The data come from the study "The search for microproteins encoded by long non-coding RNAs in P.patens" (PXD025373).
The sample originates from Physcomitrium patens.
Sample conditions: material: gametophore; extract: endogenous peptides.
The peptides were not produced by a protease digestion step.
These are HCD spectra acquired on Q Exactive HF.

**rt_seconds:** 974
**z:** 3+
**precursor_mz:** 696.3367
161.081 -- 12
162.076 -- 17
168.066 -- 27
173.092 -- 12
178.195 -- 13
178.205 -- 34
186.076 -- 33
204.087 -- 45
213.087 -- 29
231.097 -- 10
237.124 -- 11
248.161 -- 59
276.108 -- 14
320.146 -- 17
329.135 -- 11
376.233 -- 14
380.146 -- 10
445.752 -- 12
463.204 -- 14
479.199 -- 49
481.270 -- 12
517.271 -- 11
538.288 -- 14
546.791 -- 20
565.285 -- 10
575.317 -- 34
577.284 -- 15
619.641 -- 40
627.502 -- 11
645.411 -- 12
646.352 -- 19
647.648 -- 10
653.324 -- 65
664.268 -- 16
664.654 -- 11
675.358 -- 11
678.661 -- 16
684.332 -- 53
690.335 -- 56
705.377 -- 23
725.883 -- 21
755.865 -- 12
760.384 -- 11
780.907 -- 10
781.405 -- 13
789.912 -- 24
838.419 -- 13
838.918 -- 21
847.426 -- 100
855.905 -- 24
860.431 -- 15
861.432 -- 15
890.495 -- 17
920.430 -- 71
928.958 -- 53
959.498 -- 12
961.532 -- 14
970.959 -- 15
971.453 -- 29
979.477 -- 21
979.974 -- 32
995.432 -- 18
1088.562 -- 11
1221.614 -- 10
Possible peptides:
1) [+42.0106]-STYDQTKEMAGKKAEETK 99%
Modifications: acetylation on the N-terminus
Elemental formula: C87H143N23O34S
Calculated monoisotopic mass: 2085.9889 Da
Mass error: -0.3 ppm
Matched intensity: 60%
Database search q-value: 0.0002
Protein match: Uncharacterized protein (LOC112289949, A9SU24)
Protein positions: 2-19
Neutral mass: 2085.988 Da
Order not shown by the fragments: G11-K12, A14-E15
Explained peaks:
213.09 → b2-H2O
231.10 → b2
248.16 → y2
380.15 → internal-TYD
445.75 → y8^2
481.27 → y9^2
546.79 → y10^2
565.29 → y15^3
577.28 → y5
619.64 → y16^3
653.32 → y17^3
675.36 → y12^2
690.34 → precursor-H2O^3
705.38 → y6
725.88 → y13^2
755.87 → b13^2
780.91 → y14-H2O^2
781.41 → y14-NH3^2
789.91 → y14^2
838.42 → y15-H2O^2
838.92 → y15-NH3^2
847.43 → y15^2
855.91 → b15^2
890.50 → y8
920.43 → b16^2
928.96 → y16^2
961.53 → y9
970.96 → b17^2
971.45 → b17^2 13C
979.48 → y17^2
979.97 → y17^2 13C
995.43 → b8
1221.61 → y11